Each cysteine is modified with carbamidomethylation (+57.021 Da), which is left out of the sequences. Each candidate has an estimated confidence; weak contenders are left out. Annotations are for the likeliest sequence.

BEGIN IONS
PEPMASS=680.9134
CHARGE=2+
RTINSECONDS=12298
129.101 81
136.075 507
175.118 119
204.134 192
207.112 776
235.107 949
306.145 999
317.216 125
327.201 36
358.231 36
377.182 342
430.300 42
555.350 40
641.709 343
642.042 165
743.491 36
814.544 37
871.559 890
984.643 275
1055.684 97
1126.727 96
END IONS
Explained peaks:
mz,ion
204.134,y2 +GK
317.216,y3 +L
430.300,y4 +L
743.491,y7 +TVL
814.544,y8 +A
871.559,y9 +G
984.643,y10 +L
1055.684,y11 +A
1126.727,y12 +A
235.107,b2 +AY
306.145,b3 +A
377.182,b4 +A
129.101,y1-H2O
555.350,y12-NH3 2+
207.112,a2
136.075,Imm-Y
Top hit: AYAALGATVLLLGK (confidence 99%)
Modifications: none
Molecular formula: C64H109N15O17
Species: Pseudomonas putida
Stretches of unproven order: A1-Y2, T8-L10, G13-K14

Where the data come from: Biological source: Pseudomonas putida KT2440. Sample details: strain: PaW85 (KT2440 isogenic); material: whole cells; genotype: truA deletion; medium: M9 glucose + casamino acids; time: mid-log phase. Proteolysis was carried out with trypsin. The data come from LTQ Orbitrap XL.